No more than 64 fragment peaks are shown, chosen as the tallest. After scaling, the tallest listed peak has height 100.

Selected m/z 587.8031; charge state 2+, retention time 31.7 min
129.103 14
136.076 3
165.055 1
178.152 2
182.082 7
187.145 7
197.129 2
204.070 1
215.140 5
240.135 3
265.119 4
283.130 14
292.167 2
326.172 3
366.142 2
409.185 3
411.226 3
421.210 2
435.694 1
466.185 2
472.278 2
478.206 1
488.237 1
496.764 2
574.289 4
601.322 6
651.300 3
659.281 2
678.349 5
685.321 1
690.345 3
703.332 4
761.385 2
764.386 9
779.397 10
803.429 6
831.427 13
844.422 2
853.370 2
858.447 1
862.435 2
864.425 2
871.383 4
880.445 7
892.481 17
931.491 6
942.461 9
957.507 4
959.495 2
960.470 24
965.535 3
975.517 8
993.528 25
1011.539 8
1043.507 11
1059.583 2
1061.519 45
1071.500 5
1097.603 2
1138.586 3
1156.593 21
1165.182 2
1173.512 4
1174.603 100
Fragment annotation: 136.076: imm Y; 182.082: y1; 187.145: a2; 197.129: b2-H2O; 215.140: b2; 265.119: y2-H2O; 283.130: y2; 292.167: int(YK); 326.172: b3-H2O; 411.226: y3; 421.210: int(KEY); 472.278: b4; 488.237: int(TEKE); 574.289: y4; 601.322: b5; 685.321: y5-H2O; 703.332: y5; 764.386: b6; 831.427: y6; 892.481: b7; 942.461: y7-H2O; 960.470: y7; 965.535: a8; 975.517: b8-H2O; 993.528: b8; 1043.507: y8-H2O; 1061.519: y8; 1174.603: parent
Interpretation: ITEKEYKTY [0.99]
Modified residues: none | Theoretical neutral mass: 1173.5918 Da | Error: -0.1 ppm | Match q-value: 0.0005 | Protein's organism: Homo sapiens | Neutral mass: 1173.592 Da | Residues whose order the peaks leave open: none

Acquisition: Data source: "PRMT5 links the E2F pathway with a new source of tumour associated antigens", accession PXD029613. organism=Homo sapiens. Sample details: strain: HCT116; material: colon cancer cells. Digestion enzyme: none used. Instrument: Orbitrap Fusion Lumos.